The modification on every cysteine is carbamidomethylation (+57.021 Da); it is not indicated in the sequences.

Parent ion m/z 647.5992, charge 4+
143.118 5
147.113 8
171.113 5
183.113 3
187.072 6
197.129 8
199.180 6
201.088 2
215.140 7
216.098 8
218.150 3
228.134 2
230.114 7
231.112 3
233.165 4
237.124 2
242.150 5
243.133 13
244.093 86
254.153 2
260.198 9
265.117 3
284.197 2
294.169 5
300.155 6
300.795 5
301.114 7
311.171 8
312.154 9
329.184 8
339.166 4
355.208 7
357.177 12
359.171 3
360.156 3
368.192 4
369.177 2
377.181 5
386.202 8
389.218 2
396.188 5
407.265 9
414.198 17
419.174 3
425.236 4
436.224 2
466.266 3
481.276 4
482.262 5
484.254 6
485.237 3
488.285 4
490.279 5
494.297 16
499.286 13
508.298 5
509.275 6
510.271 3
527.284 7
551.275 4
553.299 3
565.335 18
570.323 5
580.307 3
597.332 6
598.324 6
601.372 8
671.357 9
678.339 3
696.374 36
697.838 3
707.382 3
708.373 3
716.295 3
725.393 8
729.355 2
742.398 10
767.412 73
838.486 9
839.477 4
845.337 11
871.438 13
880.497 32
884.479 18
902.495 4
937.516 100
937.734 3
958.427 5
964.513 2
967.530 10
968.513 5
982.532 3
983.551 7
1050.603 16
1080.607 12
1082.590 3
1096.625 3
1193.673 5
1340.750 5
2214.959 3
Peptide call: RHLTYAEFTQFLLEIQLEHAK - 99%
Chemical formula: C120H183N31O33 | Explained intensity: 16% | Cleavages seen: 17 of 20 | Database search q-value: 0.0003 | Protein match: Electrogenic aspartate/glutamate antiporter SLC25A13, mitochondrial (Slc25a13, F1LZW6) | Position in protein: 144-164 | Observed mass: 2586.368 Da
Fragment ions: {"b7": 871.438, "y9": 1080.607, "y8": 967.530, "b6": 742.398, "y7": 838.486, "b5": 671.357, "y1": 147.113, "y6": 725.393, "y3": 355.208, "y5": 597.332, "y4": 484.254, "y10": 1193.673, "b4": 508.298, "y11": 1340.750, "y12(3+)": 490.279, "b2": 294.169, "b9-H2O(2+)": 551.275, "y5-NH3": 580.307, "y6-NH3": 708.373, "b11(2+)": 697.838, "y2": 218.150, "y6-H2O": 707.382, "b7(2+)": 436.224}
Probable second peptide in the scan: GGELGLAMASFLK, 2+, precursor 647.35. Ions: b3 244.093, y2 260.198, b4 357.177, y3 407.265, b5 414.198, y4 494.297, b6 527.284, y5 565.335, y6 696.374, b8 729.355, y7 767.412, y8 880.497, y9 937.516, y10 1050.603

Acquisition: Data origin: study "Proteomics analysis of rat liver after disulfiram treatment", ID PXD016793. The sample comes from Rattus norvegicus. Proteins were cut into peptides with trypsin. Spectra were acquired by HCD fragmentation; the instrument was Q Exactive.